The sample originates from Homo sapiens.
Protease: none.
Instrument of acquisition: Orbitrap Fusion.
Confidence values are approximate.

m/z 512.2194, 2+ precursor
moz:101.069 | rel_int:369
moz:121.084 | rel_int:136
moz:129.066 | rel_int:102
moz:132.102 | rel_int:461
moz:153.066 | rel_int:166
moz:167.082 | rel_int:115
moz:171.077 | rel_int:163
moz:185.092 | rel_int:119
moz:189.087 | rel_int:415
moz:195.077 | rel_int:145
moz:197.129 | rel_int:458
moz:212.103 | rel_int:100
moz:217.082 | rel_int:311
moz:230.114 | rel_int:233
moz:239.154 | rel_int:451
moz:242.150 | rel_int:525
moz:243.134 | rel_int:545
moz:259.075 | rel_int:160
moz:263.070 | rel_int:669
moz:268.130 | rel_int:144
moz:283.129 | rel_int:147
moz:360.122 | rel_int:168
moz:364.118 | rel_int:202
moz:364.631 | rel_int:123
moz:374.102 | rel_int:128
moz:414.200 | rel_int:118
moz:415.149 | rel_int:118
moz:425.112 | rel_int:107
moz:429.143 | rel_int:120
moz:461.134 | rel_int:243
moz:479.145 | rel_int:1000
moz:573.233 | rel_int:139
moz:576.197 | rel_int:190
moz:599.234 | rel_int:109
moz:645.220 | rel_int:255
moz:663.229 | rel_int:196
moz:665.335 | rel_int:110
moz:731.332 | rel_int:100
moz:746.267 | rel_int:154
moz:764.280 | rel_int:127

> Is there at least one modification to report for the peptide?
Yes, the following: oxidation on M3.

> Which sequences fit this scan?
SEM[+15.9949]DPSTQI, probability 99%

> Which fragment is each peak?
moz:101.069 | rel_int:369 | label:immonium Q
moz:121.084 | rel_int:136 | label:?
moz:129.066 | rel_int:102 | label:?
moz:132.102 | rel_int:461 | label:y1
moz:153.066 | rel_int:166 | label:?
moz:167.082 | rel_int:115 | label:int(PS-18)
moz:171.077 | rel_int:163 | label:?
moz:185.092 | rel_int:119 | label:int(PS)
moz:189.087 | rel_int:415 | label:a2
moz:195.077 | rel_int:145 | label:?
moz:197.129 | rel_int:458 | label:?
moz:212.103 | rel_int:100 | label:int(TQ-18)
moz:217.082 | rel_int:311 | label:b2
moz:230.114 | rel_int:233 | label:int(TQ)
moz:239.154 | rel_int:451 | label:?
moz:242.150 | rel_int:525 | label:y2-18
moz:243.134 | rel_int:545 | label:y2-17
moz:259.075 | rel_int:160 | label:?
moz:263.070 | rel_int:669 | label:int(M[+15.9949]D)
moz:268.130 | rel_int:144 | label:?
moz:283.129 | rel_int:147 | label:?
moz:360.122 | rel_int:168 | label:int(M[+15.9949]DP)
moz:364.118 | rel_int:202 | label:b3
moz:364.631 | rel_int:123 | label:?
moz:374.102 | rel_int:128 | label:?
moz:414.200 | rel_int:118 | label:int(PSTQ)
moz:415.149 | rel_int:118 | label:b4-64
moz:425.112 | rel_int:107 | label:?
moz:429.143 | rel_int:120 | label:?
moz:461.134 | rel_int:243 | label:b4-18
moz:479.145 | rel_int:1000 | label:b4
moz:573.233 | rel_int:139 | label:?
moz:576.197 | rel_int:190 | label:b5
moz:599.234 | rel_int:109 | label:b6-64
moz:645.220 | rel_int:255 | label:b6-18
moz:663.229 | rel_int:196 | label:b6
moz:665.335 | rel_int:110 | label:?
moz:731.332 | rel_int:100 | label:?
moz:746.267 | rel_int:154 | label:b7-18
moz:764.280 | rel_int:127 | label:b7

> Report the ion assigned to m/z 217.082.
m/z 217.082 is labelled b2, which refers to the first 2 residues (SE), charge 1+.

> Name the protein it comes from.
TBC1 domain family member 31 (TBC1D31, Q96DN5), residues 1015 to 1023.